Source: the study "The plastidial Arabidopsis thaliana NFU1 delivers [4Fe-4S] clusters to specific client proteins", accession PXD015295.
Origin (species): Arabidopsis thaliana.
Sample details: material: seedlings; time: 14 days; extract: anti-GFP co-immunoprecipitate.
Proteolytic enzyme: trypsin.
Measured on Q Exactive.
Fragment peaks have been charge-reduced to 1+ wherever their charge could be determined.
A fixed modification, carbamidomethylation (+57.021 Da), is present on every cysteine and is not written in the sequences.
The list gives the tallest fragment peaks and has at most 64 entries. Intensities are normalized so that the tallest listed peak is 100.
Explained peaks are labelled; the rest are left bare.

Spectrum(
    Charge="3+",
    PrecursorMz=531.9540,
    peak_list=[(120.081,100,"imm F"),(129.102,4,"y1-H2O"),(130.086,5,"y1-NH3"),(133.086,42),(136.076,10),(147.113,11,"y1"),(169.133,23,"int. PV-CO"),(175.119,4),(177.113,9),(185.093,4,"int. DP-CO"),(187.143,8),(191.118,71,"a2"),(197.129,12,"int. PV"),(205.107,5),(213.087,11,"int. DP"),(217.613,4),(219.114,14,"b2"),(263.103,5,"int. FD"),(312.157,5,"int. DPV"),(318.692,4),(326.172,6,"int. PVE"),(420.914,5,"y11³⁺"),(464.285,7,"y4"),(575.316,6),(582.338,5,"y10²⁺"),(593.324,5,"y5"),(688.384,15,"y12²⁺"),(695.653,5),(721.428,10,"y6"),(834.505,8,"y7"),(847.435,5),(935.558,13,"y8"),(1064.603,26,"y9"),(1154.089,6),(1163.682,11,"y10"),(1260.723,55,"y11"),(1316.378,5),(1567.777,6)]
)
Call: AFDPVETIKQ[Deamidated]GFIK, probability 0.99
Modifications: deamidation on Q10
Monoisotopic mass: 1592.8450 Da
Precursor error: -3.0 ppm
Share of listed intensity explained: 78%
Bond coverage: 10 of 13
Measured neutral mass: 1592.840 Da
Order taken from the database: A1-F2, G11-I13